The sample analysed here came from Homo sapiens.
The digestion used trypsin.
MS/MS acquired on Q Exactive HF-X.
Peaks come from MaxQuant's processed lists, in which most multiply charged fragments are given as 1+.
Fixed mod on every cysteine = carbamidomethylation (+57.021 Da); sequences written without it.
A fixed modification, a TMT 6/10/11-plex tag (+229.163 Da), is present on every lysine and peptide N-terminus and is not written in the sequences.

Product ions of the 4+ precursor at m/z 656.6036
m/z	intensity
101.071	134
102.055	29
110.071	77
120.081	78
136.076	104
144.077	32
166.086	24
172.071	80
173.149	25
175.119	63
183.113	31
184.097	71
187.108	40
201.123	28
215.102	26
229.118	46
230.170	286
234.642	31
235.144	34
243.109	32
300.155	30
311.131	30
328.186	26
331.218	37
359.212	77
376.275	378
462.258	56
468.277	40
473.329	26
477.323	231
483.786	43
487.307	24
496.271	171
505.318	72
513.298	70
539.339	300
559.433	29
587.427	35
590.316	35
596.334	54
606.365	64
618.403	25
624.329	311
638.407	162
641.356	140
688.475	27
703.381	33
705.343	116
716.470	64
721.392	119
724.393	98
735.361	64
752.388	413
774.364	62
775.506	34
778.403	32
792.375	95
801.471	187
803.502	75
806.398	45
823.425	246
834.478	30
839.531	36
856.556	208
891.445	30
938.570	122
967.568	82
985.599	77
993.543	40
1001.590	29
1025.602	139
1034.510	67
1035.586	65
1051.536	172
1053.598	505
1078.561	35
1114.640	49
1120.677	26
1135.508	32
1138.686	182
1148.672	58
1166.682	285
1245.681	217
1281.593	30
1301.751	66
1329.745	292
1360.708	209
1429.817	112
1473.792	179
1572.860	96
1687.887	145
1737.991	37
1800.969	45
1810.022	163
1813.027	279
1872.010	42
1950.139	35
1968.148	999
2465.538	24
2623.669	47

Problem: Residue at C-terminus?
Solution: The residue is arginine (R).

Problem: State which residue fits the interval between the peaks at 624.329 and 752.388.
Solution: The interval measures 128.059 and matches glutamine (Q), residue mass 128.059.

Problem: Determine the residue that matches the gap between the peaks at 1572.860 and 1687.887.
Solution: Observed 115.027, residue mass 115.027, matched to aspartate (D).

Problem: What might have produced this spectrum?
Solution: EHQQALDVLDMEEPINKR
Est. probability: 99%

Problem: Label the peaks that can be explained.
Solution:
752.388 b4
624.329 b3
230.170 whole tag
823.425 b5
1245.681 y8
1360.708 y9
856.556 y5
1473.792 y10
1051.536 b7
496.271 b2
1687.887 y12
101.071 imm(Q)
724.393 a4
1572.860 y11
359.212 b1
110.071 imm(H)
985.599 y6
1034.510 b7-NH3
735.361 b4-NH3
175.119 y1
596.334 a3
1114.640 y7
806.398 b5-NH3
1800.969 y13
1872.010 y14
468.277 a2
331.218 a1
839.531 y5-NH3
300.155 internal ALD
102.055 imm(E)
328.186 internal LDV

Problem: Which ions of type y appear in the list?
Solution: y1, y5, y6, y7, y8, y9, y10, y11, y12, y13 and y14.

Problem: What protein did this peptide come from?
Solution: Cell division cycle protein 16 homolog (CDC16, Q13042), residues 85 to 102.